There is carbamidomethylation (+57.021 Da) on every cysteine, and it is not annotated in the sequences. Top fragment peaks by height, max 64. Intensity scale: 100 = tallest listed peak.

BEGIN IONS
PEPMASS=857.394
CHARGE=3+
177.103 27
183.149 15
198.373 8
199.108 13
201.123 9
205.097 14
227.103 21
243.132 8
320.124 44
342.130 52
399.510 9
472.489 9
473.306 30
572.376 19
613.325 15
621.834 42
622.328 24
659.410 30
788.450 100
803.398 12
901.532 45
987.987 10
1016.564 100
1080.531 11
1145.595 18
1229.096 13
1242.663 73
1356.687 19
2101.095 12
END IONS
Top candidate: GFDYGNNAM(+15.99)DINPEDIESVNVLK, firm, 99%
Matched intensity: 83%
Cleavages seen: 11 of 22
Protein: SusC-like TonB-dependent receptor (Fjoh_0403, A5FMY7)
Residues: 207-229
Protein's organism: Flavobacterium johnsoniae
Precursor neutral mass: 2569.160 Da
Order not shown by the fragments: G1-F2, Y4-I11, N20-K23
Peaks accounted for: {"a2": 177.10, "int PE-CO": 199.11, "b2": 205.10, "int PE": 227.10, "int IE": 243.13, "b3": 320.12, "int PED": 342.13, "y4": 473.31, "y5": 572.38, "y11-NH3²⁺": 613.33, "y11²⁺": 621.83, "y6": 659.41, "y7": 788.45, "y8": 901.53, "y9": 1016.56, "y10": 1145.60, "y11": 1242.66, "y12": 1356.69}

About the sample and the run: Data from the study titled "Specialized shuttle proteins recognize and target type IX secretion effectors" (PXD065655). Sample organism: Flavobacterium johnsoniae. Proteins were proteolysed with trypsin. Acquisition instrument: Q Exactive Plus. Note that fragments of known charge are reported as if singly charged.